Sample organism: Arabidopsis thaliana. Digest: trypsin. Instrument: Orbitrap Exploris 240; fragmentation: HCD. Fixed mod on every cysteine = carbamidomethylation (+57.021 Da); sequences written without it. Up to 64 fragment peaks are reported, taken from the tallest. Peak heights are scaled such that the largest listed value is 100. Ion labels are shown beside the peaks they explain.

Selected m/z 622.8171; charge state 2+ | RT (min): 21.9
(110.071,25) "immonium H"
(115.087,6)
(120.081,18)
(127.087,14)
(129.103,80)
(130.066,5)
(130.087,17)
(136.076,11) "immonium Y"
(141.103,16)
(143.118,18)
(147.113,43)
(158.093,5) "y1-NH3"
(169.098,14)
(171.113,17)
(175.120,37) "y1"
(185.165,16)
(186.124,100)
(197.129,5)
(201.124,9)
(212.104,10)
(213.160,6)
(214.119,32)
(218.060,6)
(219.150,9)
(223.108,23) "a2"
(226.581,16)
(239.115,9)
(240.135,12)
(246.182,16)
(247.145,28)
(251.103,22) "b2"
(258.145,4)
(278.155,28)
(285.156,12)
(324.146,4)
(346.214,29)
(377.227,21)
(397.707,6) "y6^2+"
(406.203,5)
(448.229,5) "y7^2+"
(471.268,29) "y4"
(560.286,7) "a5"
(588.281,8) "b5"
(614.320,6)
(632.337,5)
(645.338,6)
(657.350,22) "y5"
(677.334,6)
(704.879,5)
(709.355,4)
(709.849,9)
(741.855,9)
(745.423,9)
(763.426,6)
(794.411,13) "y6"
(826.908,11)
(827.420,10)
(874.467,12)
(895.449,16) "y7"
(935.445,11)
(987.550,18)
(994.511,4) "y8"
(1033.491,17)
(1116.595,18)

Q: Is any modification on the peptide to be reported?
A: No, nothing to report.

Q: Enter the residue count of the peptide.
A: 10 residues in total.

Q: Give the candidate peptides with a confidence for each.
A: SYVTHWPAQR (99%)

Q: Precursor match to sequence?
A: The m/z calculates to 622.8122, so the error is +7.9 ppm.

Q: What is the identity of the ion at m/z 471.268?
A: m/z: 471.268 | Ion: y4 | Description: the last 4 residues (PAQR), charge 1+

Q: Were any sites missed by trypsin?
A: The peptide contains none.

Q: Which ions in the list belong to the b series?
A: b2 and b5.